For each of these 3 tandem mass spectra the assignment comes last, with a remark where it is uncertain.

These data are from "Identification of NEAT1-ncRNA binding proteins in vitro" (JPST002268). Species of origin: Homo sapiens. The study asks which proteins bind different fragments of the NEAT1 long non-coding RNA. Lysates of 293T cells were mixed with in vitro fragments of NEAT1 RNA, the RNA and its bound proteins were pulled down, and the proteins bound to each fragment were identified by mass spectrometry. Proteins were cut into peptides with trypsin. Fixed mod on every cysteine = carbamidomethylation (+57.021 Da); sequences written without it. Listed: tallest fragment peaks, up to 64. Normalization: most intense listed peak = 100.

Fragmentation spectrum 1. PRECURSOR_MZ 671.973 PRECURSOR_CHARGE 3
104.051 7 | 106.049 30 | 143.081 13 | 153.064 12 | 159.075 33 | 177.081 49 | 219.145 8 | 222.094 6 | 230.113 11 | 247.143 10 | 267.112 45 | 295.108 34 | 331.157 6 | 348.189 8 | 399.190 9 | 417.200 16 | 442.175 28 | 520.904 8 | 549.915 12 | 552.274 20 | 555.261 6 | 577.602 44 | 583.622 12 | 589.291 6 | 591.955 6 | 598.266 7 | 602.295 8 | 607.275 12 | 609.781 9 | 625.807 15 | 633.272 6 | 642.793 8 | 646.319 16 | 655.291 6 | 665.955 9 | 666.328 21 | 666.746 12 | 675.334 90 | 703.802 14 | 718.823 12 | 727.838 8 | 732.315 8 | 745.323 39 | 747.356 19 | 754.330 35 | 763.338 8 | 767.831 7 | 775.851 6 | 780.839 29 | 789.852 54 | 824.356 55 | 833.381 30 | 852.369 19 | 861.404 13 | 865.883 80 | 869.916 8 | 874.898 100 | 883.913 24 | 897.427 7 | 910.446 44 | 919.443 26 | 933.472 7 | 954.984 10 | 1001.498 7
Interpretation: MYFLTAHHCGMGTASTAAS 99%
Protein's organism: Achromobacter lyticus | Measured neutral mass: 2012.897 Da
Identified fragments:
104.051 7 imm M | 106.049 30 y1 | 143.081 13 internal AA | 153.064 12 ? | 159.075 33 y2-H2O | 177.081 49 y2 | 219.145 8 ? | 222.094 6 ? | 230.113 11 y3-H2O | 247.143 10 ? | 267.112 45 a2 | 295.108 34 b2 | 331.157 6 y4-H2O | 348.189 8 ? | 399.190 9 ? | 417.200 16 ? | 442.175 28 b3 | 520.904 8 ? | 549.915 12 ? | 552.274 20 ? | 555.261 6 b4 | 577.602 44 ? | 583.622 12 ? | 589.291 6 ? | 591.955 6 ? | 598.266 7 ? | 602.295 8 ? | 607.275 12 ? | 609.781 9 b10++ | 625.807 15 ? | 633.272 6 ? | 642.793 8 ? | 646.319 16 ? | 655.291 6 ? | 665.955 9 precursor-H2O+++ | 666.328 21 ? | 666.746 12 ? | 675.334 90 ? | 703.802 14 b12++ | 718.823 12 ? | 727.838 8 ? | 732.315 8 ? | 745.323 39 b13-H2O++ | 747.356 19 ? | 754.330 35 b13++ | 763.338 8 ? | 767.831 7 ? | 775.851 6 ? | 780.839 29 b14-H2O++ | 789.852 54 b14++ | 824.356 55 b15-H2O++ | 833.381 30 b15++ | 852.369 19 ? | 861.404 13 ? | 865.883 80 ? | 869.916 8 ? | 874.898 100 b16-H2O++ | 883.913 24 b16++ | 897.427 7 ? | 910.446 44 ? | 919.443 26 ? | 933.472 7 ? | 954.984 10 ? | 1001.498 7 b8

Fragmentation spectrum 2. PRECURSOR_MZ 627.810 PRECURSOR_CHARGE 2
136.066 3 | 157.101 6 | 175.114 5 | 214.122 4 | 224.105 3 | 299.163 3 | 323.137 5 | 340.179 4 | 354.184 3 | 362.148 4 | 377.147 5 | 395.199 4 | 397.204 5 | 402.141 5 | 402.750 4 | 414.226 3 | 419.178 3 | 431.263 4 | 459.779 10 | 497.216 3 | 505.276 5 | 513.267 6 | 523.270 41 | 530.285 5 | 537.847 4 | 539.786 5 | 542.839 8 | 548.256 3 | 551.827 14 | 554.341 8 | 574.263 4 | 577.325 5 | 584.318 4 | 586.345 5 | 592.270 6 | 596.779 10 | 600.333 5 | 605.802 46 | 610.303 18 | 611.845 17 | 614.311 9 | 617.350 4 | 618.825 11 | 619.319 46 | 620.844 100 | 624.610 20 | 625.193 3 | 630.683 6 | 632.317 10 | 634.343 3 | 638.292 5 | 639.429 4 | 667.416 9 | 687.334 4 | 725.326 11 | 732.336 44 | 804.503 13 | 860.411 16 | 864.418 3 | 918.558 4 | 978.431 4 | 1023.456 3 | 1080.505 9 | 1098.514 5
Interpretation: TGTNRSDQYGR 99%
Protein's organism: Achromobacter lyticus | Measured neutral mass: 1253.605 Da
Identified fragments:
136.066 3 ? | 157.101 6 ? | 175.114 5 y1 | 214.122 4 ? | 224.105 3 ? | 299.163 3 ? | 323.137 5 ? | 340.179 4 ? | 354.184 3 ? | 362.148 4 ? | 377.147 5 ? | 395.199 4 y3 | 397.204 5 ? | 402.141 5 ? | 402.750 4 ? | 414.226 3 ? | 419.178 3 ? | 431.263 4 ? | 459.779 10 ? | 497.216 3 ? | 505.276 5 ? | 513.267 6 ? | 523.270 41 y4 | 530.285 5 b5 | 537.847 4 ? | 539.786 5 ? | 542.839 8 ? | 548.256 3 ? | 551.827 14 ? | 554.341 8 ? | 574.263 4 ? | 577.325 5 ? | 584.318 4 ? | 586.345 5 ? | 592.270 6 ? | 596.779 10 ? | 600.333 5 ? | 605.802 46 ? | 610.303 18 ? | 611.845 17 ? | 614.311 9 ? | 617.350 4 ? | 618.825 11 ? | 619.319 46 ? | 620.844 100 ? | 624.610 20 ? | 625.193 3 ? | 630.683 6 ? | 632.317 10 ? | 634.343 3 ? | 638.292 5 y5 | 639.429 4 ? | 667.416 9 ? | 687.334 4 ? | 725.326 11 y6 | 732.336 44 b7 | 804.503 13 ? | 860.411 16 b8 | 864.418 3 y7-NH3 | 918.558 4 ? | 978.431 4 y8-NH3 | 1023.456 3 b9 | 1080.505 9 b10 | 1098.514 5 ?

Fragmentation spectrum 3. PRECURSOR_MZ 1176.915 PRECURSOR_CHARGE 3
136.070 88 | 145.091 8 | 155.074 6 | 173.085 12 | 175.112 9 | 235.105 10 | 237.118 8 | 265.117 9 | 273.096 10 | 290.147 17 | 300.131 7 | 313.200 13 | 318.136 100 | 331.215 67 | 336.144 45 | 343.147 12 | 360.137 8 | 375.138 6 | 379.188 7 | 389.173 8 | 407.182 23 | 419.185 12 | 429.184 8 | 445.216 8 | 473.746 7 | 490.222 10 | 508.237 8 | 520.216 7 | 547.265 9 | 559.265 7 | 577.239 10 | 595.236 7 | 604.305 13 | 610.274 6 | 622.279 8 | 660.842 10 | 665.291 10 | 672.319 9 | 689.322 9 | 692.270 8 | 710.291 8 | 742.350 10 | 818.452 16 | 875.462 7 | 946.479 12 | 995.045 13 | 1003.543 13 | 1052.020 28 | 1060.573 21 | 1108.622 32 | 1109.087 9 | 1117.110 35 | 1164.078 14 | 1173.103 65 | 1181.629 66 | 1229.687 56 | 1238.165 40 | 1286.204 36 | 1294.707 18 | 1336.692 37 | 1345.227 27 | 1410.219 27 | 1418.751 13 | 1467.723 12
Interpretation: no reliable match
Measured neutral mass: 3527.723 Da